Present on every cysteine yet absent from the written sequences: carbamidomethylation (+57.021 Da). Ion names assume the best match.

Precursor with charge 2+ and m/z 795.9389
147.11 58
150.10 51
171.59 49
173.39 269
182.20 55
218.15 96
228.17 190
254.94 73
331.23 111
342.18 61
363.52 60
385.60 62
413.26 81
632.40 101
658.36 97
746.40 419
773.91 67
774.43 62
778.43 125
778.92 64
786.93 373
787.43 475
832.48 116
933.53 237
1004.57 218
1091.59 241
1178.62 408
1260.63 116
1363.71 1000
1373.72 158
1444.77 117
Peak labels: 147.11: y1 | 218.15: y2 | 331.23: y3 | 632.40: y6 | 832.48: y8 | 933.53: y9 | 1004.57: y10 | 1091.59: y11 | 1178.62: y12 | 1363.71: y14 | 746.40: y15++ | 228.17: b2 | 413.26: b4 | 658.36: b7 | 1260.63: b13 | 1373.72: b14 | 1444.77: b15 | 786.93: prec-H2O++ | 787.43: prec-NH3++
Proposed peptides:
1. VKGQSSATAESTLLAK (almost certain)
Molecular formula: C67H119N19O25
Calculated mass: 1589.8625 Da
Precursor mass error: +0.5 ppm
Bonds covered: 11 of 15
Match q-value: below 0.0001
Protein: non-specific serine/threonine protein kinase (pknB1, A0A0D8FTE6)
Residues: 444-459
Measured neutral mass: 1589.863 Da
Residues whose order the peaks leave open: G3-Q4, A9-E10, S11-L13

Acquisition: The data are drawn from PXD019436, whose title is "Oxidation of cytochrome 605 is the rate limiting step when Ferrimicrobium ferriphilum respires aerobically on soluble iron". Sample from Ferrimicrobium acidiphilum DSM 19497. Sample conditions: run type: fraction series; strain: DSM 19497; material: cells; fraction: basic reverse phase fraction 06. Enzyme: trypsin. Instrument: Orbitrap Fusion, HCD.